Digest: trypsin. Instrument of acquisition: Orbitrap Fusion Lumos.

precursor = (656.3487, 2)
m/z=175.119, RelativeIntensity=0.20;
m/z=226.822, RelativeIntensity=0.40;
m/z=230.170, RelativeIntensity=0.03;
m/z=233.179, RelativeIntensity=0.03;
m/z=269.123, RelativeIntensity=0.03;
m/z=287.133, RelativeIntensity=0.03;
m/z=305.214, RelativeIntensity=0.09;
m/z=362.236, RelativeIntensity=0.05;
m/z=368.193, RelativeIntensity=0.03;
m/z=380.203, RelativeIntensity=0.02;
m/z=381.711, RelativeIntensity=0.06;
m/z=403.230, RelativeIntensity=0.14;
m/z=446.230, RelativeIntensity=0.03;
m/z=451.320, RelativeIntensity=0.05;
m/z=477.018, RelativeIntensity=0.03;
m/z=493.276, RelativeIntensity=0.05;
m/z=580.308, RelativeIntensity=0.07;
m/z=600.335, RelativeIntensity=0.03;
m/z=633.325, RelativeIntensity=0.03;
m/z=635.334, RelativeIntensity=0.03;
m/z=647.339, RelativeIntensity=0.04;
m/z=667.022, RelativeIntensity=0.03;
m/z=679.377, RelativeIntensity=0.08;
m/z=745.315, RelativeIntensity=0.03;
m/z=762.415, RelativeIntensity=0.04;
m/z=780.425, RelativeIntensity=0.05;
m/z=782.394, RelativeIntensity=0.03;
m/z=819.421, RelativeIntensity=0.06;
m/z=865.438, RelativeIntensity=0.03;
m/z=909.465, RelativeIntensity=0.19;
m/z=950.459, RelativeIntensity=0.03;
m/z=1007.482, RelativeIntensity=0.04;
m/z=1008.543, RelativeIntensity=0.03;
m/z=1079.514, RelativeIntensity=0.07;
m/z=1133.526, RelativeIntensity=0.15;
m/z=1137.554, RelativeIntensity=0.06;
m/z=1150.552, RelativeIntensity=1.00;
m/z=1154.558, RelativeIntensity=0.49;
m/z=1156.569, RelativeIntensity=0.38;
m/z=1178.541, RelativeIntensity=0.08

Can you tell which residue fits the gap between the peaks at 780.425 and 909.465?
The observed gap, 129.040, agrees with the residue mass of glutamate (E), 129.043.

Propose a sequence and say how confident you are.
  (tmtpro)-GMSVTEVER (confidence 0.99)

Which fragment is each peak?
175.119: y1
287.133: y2-NH3
305.214: tag ion
362.236: b1
403.230: y3
493.276: b2
580.308: b3
633.325: y5
647.339: p-H2O++
679.377: b4
762.415: b5-H2O
780.425: b5
819.421: y7
909.465: b6
950.459: y8
1008.543: b7

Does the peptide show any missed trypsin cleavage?
No missed cleavages.

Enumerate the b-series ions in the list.
b1, b2, b3, b4, b5, b6 and b7.

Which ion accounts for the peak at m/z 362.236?
m/z 362.236 represents b1, namely the first residue (G), charge 1+.

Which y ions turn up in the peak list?
y1, y3, y5, y7 and y8.